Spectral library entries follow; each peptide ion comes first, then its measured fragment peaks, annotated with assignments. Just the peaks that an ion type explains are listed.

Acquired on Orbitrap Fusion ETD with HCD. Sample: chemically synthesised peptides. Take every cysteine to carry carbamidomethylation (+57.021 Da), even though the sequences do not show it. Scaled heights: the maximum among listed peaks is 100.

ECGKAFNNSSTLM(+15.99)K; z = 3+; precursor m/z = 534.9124
102.0547 19 "a1"
120.0808 68 "imm(F)"
129.1022 61 "y1-H2O"
130.0857 13 "y1-NH3"
147.1124 30 "y1"
186.1234 28 "internal-GK"
202.0815 12 "internal-NS"
230.1493 11 "y2-CH4SO"
272.0693 50 "b2-H2O"
276.1347 17 "y2-H2O"
290.0806 10 "b2"
294.1476 42 "y2"
407.2319 41 "y3"
444.2828 21 "y4-CH4SO"
452.1942 16 "b8-H2O++"
457.1869 16 "b4-H2O"
495.7075 14 "b9-H2O++"
508.2811 66 "y4"
528.2198 59 "b5-H2O"
531.3134 55 "y5-CH4SO"
577.3024 7 "y5-H2O"
595.3121 100 "y5"
618.3428 38 "y6-CH4SO"
625.3278 18 "y12-CH4SO++"
648.8118 28 "y12-NH3++"
657.3273 72 "y12++"
675.2859 54 "b6-H2O"
682.3422 62 "y6"
705.3511 14 "y13-CH4SO++"
732.3846 15 "y7-CH4SO"
737.3506 17 "y13++"
779.3629 13 "y7-NH3"
789.3339 31 "b7-H2O"
796.3864 29 "y7"
903.3818 20 "b8-H2O"
910.4290 15 "y8"
1128.5369 11 "y10"
Estimated probability: 99%